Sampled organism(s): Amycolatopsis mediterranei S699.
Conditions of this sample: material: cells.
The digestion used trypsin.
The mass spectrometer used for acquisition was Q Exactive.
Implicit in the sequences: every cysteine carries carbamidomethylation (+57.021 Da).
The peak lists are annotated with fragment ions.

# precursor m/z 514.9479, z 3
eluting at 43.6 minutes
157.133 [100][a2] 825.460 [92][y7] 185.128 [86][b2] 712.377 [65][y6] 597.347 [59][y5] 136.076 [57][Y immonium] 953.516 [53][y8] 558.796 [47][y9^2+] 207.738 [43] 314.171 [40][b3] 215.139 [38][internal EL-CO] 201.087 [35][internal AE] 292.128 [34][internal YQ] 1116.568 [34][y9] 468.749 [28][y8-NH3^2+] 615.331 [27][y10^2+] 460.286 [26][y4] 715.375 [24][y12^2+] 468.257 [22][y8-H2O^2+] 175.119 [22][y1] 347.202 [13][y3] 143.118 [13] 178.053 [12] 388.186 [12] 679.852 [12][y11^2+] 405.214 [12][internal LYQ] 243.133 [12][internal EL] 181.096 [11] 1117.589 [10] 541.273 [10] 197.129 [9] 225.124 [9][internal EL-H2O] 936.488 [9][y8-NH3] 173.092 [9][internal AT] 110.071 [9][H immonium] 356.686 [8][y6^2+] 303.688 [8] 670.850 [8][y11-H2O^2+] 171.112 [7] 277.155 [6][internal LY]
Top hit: LAELYQLDHLATR, 99%
Calculated mass: 1541.8202 Da | Error: +1.1 ppm | Share of listed intensity explained: 88% | Bonds covered: 11 of 12 | Protein: histidine kinase (RAM_26850, A0A9R0P062) | Protein positions: 98-110 | Protein's organism: Amycolatopsis mediterranei | Observed mass: 1541.822 Da